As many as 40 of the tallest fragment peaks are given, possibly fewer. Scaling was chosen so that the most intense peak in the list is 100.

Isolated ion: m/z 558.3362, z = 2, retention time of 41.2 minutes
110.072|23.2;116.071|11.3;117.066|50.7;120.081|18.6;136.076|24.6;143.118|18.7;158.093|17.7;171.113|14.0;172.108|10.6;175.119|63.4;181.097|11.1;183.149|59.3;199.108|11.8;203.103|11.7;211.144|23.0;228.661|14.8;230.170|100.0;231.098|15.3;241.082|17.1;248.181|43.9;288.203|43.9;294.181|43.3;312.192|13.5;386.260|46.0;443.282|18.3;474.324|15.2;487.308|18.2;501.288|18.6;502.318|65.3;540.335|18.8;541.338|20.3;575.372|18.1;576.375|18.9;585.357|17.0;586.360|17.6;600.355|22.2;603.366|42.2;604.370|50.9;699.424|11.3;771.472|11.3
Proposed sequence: (tmt)-DGVVVEIR, 99%
Modified residues: a TMT 6/10/11-plex tag on the N-terminus; Elemental formula: C46[13C]4H87N12[15N]O15; Monoisotopic mass: 1114.6549 Da; Mass error: +2.6 ppm; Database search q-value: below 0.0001; Order not shown by the fragments: G2-V3
Labelled peaks: cleaved tag 230.170, y1 175.119, y2 288.203, b4 600.355, b3 501.288, y1-NH3 158.093, b5 699.424, y7 771.472

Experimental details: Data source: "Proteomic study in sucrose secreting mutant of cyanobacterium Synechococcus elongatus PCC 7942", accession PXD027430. Material from Synechococcus elongatus PCC 7942 = FACHB-805 was analysed. Recorded for this sample: strain: PCC 7942. The peptides result from digestion with trypsin. The mass spectrometer used for acquisition was Q Exactive HF.